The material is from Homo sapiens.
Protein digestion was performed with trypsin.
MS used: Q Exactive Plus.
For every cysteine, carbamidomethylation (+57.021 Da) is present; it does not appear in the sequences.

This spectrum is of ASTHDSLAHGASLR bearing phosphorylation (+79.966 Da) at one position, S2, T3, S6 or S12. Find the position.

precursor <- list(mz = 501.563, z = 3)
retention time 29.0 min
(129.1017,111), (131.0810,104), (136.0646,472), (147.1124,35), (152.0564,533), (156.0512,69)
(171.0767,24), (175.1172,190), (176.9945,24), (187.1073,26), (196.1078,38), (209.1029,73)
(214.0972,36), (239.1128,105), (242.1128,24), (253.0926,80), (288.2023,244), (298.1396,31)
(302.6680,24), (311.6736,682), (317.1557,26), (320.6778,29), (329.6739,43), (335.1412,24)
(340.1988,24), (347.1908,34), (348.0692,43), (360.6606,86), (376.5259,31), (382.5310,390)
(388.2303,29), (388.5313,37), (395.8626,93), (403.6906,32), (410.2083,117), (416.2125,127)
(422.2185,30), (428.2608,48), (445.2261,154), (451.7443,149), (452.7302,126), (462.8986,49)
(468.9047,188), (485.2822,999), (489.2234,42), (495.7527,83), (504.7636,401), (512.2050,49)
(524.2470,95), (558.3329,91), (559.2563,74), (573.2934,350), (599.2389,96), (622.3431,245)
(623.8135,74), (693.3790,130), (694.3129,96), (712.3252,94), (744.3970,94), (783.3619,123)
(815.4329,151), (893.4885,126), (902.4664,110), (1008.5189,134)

The signal assigned to y8(2+) at 452.7302, b7 at 712.3252 and b8 at 783.3619 is compatible with S12 and not with S6. Fits S12, not T3: y8(2+) at 452.7302, b7 at 712.3252 and b8 at 783.3619. S12 fits y8(2+) at 452.7302, b7 at 712.3252 and b8 at 783.3619; the alternative, S2, fails to. The site is S12: ASTHDSLAHGAS(ph)LR.

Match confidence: almost certain, 99%
Peak identities:
mz,ion
131.0810,a2
175.1172,y1
209.1029,internal AH
239.1128,internal TH
242.1128,b3-H2O
253.0926,internal HD
288.2023,y2
311.6736,y6-H3PO4(2+)
347.1908,y7-H3PO4(2+)
360.6606,y6(2+)
428.2608,y4-H3PO4
452.7302,y8(2+)
468.9047,precursor-H3PO4(3+)
485.2822,y5-H3PO4
489.2234,b10(2+)
504.7636,y10-H3PO4(2+)
512.2050,b5
559.2563,b12-H3PO4(2+)
573.2934,y11-H3PO4(2+)
599.2389,b6
622.3431,y6-H3PO4
623.8135,y12-H3PO4(2+)
693.3790,y7-H3PO4
694.3129,b7-H2O
712.3252,b7
783.3619,b8
893.4885,y9-H3PO4
1008.5189,y10-H3PO4